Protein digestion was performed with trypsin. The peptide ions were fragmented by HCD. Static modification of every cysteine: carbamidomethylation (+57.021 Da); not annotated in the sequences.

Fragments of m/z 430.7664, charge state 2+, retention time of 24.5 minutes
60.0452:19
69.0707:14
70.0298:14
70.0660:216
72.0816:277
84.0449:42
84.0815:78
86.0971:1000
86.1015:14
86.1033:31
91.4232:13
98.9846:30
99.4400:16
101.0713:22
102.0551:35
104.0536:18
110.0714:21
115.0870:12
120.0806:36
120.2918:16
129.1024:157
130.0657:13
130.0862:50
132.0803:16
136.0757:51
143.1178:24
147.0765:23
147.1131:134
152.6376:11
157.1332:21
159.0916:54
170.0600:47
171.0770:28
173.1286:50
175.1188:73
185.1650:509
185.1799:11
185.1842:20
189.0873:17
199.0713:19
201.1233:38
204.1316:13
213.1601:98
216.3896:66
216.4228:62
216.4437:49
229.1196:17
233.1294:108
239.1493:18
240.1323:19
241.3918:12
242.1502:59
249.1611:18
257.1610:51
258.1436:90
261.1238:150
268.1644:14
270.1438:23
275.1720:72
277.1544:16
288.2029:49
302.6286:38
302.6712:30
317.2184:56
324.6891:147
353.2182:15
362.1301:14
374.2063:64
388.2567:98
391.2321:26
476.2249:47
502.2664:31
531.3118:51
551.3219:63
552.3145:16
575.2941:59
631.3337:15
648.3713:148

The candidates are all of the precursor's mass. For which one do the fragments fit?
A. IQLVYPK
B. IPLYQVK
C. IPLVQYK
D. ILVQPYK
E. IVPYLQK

Selected: E, IVPYLQK.

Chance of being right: 0.99
Assignments: {"86.10": "immonium L/I", "185.17": "a2", "72.08": "immonium V", "70.07": "immonium P", "129.10": "y1-18", "261.12": "int PY", "648.37": "y5", "324.69": "y5^2", "147.11": "y1", "233.13": "int PY-28", "388.26": "y3", "213.16": "b2", "258.14": "y2-17", "84.08": "immonium K-17", "275.17": "y2", "374.21": "int PYL", "551.32": "y4", "242.15": "int LQ", "136.08": "immonium Y", "257.16": "y2-18", "130.09": "y1-17", "84.04": "immonium Q-17", "502.27": "int PYLQ", "101.07": "immonium Q", "249.16": "int YL-28", "277.15": "int YL"}